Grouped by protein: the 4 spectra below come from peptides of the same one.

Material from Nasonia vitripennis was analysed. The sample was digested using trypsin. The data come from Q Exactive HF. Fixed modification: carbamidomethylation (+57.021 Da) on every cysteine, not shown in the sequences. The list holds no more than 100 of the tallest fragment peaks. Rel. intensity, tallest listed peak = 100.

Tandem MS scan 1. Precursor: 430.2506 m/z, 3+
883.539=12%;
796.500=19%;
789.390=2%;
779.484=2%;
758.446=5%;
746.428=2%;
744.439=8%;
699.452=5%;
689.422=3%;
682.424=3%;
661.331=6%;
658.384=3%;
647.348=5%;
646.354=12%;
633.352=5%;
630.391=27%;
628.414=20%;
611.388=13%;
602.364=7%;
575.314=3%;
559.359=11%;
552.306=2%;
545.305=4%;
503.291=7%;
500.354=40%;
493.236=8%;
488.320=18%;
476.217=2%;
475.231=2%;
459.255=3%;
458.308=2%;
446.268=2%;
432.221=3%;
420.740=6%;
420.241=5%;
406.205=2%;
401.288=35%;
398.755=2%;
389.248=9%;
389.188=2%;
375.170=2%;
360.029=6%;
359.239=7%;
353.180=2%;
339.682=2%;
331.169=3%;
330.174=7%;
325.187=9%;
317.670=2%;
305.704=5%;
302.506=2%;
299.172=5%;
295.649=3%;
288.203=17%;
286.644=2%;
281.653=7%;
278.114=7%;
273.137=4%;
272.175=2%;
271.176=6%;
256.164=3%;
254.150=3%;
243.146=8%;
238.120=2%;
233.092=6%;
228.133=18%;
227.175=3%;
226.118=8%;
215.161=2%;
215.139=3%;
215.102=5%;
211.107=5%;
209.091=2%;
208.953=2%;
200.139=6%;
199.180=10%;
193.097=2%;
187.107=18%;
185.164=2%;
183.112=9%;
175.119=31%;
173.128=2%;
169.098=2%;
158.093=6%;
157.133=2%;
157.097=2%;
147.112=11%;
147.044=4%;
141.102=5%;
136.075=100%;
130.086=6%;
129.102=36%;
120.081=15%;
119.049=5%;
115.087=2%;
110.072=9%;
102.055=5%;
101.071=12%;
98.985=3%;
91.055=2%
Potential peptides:
  YNKSPAQVLIR [0.99]
Interpreted peaks: 136.075 imm Y, 500.354 y4, 401.288 y3, 175.119 y1, 628.414 y5, 796.500 y7, 288.203 y2, 611.388 y5-NH3, 101.071 imm Q, 883.539 y8, 199.180 LI-CO internal, 243.146 NK internal, 493.236 b4, 278.114 b2, 330.174 NKS internal, 661.331 b6, 271.176 y2-NH3, 158.093 y1-NH3, 699.452 y6, 141.102 PA-CO internal, 227.175 LI internal, 331.169 b6++, 682.424 y6-NH3, 295.649 b5++, 779.484 y7-NH3, 476.217 b4-NH3, 398.755 y7++, 286.644 b5-H2O++, 406.205 b3, 169.098 PA internal, 238.120 b4-H2O++, 789.390 b7, 475.231 b4-H2O
Probably co-isolated: LNAAVTIR (2+), giving 228.133 b2, 299.172 b3, 389.248 y3, 488.320 y4, 559.359 y5, 630.391 y6, 744.439 y7

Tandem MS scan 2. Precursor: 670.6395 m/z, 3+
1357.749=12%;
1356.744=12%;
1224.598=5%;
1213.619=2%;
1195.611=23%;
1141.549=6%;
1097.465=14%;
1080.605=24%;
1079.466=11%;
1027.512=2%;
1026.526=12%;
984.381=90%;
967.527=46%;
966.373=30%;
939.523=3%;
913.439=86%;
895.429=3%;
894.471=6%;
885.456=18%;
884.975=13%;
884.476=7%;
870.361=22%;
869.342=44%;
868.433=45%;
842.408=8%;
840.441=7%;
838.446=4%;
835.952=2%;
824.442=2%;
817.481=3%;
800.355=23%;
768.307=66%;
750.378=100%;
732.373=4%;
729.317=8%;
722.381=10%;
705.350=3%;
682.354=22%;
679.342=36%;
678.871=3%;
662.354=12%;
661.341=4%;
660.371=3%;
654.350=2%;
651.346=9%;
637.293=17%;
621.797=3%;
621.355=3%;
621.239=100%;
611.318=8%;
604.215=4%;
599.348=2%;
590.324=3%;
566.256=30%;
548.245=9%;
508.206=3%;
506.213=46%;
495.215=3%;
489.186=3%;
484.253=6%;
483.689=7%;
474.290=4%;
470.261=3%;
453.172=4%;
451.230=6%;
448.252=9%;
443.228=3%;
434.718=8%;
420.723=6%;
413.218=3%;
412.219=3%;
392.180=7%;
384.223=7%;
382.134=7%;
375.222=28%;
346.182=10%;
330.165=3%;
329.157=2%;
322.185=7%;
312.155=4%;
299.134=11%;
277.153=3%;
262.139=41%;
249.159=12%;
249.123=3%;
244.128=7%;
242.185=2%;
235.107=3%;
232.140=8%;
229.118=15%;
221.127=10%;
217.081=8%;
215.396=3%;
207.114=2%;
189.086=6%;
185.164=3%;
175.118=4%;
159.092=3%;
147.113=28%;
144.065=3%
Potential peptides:
  LAHEDIAYIDTFDCNGR [0.99]
Interpreted peaks: 621.239 y5, 750.378 b7, 984.381 y8, 913.439 b8, 768.307 y6, 506.213 y4, 679.342 b6, 566.256 b5, 966.373 y8-H2O, 229.118 DI internal, 1097.465 y9, 249.159 YI-CO internal, 1026.526 b9, 1079.466 y9-H2O, 722.381 a7, 221.127 TF-CO internal, 346.182 y3, 548.245 b5-H2O, 651.346 a6, 232.140 y2, 217.081 DT internal, 382.134 HED internal, 322.185 b3, 392.180 YID internal, 483.689 y8-H2O++, 1141.549 b10, 451.230 b4, 189.086 DT-CO internal, 1224.598 b11-H2O, 604.215 y5-NH3, 175.118 y1, 453.172 AHED internal, 732.373 b7-H2O, 312.155 IDT-H2O internal, 495.215 HEDI internal, 489.186 y4-NH3, 235.107 AY internal, 277.153 YI internal, 330.165 IDT internal, 895.429 b8-H2O, 249.123 TF internal, 621.797 b11++, 207.114 AY-CO internal, 329.157 y3-NH3

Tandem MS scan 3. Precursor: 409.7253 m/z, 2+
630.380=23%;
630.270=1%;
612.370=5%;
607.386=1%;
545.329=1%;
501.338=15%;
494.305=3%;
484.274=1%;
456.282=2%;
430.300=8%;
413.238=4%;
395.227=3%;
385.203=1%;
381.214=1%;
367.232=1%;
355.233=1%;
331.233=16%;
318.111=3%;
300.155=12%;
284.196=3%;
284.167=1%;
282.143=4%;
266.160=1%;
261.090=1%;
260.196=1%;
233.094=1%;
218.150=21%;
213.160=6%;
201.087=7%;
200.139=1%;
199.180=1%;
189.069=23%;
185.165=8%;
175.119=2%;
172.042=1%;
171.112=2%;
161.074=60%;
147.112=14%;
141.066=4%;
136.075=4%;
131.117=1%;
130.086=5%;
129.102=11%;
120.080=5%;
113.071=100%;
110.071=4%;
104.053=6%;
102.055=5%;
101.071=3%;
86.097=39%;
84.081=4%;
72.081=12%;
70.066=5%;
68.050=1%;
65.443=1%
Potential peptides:
  GMEAVLAK [0.99]
Interpreted peaks: 161.074 a2, 86.097 imm L/I, 189.069 b2, 630.380 y6, 218.150 y2, 331.233 y3, 501.338 y5, 147.112 y1, 72.081 imm V, 300.155 EAV internal, 129.102 y1-H2O, 430.300 y4, 185.165 VL-CO internal, 201.087 EA internal, 213.160 VL internal, 104.053 imm M, 612.370 y6-H2O, 130.086 y1-NH3, 102.055 imm E, 84.081 imm K-NH3, 282.143 EAV-H2O internal, 413.238 EAVL internal, 284.196 AVL internal, 318.111 b3, 171.112 AV internal, 261.090 ME internal, 200.139 y2-H2O, 355.233 AVLA internal, 381.214 y7++, 233.094 ME-CO internal

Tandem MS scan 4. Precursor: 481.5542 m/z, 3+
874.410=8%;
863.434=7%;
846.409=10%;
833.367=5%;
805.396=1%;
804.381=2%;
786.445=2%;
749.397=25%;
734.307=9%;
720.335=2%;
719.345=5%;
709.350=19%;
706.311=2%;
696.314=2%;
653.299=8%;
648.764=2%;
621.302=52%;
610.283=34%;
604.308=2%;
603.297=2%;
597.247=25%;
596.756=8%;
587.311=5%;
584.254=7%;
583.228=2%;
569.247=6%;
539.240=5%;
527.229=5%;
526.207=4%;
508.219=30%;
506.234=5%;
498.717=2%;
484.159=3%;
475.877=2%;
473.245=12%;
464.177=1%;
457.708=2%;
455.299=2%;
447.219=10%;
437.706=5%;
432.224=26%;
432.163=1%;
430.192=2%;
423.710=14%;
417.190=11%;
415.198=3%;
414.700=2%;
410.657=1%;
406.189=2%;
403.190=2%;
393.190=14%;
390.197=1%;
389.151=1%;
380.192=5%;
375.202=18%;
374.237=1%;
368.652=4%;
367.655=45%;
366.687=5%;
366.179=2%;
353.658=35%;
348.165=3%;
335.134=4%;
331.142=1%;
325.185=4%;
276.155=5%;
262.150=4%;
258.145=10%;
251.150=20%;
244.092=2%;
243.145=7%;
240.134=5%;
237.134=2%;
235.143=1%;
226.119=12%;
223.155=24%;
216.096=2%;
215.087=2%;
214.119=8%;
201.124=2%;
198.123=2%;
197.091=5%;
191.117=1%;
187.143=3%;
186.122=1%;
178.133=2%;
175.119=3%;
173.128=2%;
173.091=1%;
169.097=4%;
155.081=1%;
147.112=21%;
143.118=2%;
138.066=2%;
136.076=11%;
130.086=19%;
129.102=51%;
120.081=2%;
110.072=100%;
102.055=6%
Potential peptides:
  HLDCAHVYGNEK [0.99]
Interpreted peaks: 110.072 imm H, 129.102 y1-H2O, 367.655 b6++, 610.283 y5, 597.247 b5, 223.155 a2, 147.112 y1, 251.150 b2, 130.086 y1-NH3, 709.350 y6, 423.710 y7++, 417.190 b7++, 136.076 imm Y, 447.219 y4, 258.145 y2-H2O, 846.409 y7, 734.307 b6, 596.756 y10++, 653.299 y11++, 584.254 b10++, 569.247 a5, 102.055 imm E, 527.229 b9++, 833.367 b7, 276.155 y2, 539.240 y9++, 526.207 b4, 335.134 YGN internal, 484.159 DCAH internal, 348.165 b3-H2O, 415.198 y7-NH3++, 244.092 NE internal, 366.179 b3, 414.700 y7-H2O++, 237.134 HV internal, 216.096 NE-CO internal, 706.311 a6, 498.717 b8++, 430.192 y4-NH3, 475.877 parent-NH3+++, 464.177 YGNE internal, 390.197 y3, 389.151 LDC internal

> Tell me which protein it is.
NADP-dependent oxidoreductase domain-containing protein (A0A7M6UVA9).

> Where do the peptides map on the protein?
HLDCAHVYGNEK (45-56), GMEAVLAK (148-155), YNKSPAQVLIR (243-253), LAHEDIAYIDTFDCNGR (283-299).

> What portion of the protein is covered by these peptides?
48 of 318 residues, which is 15%.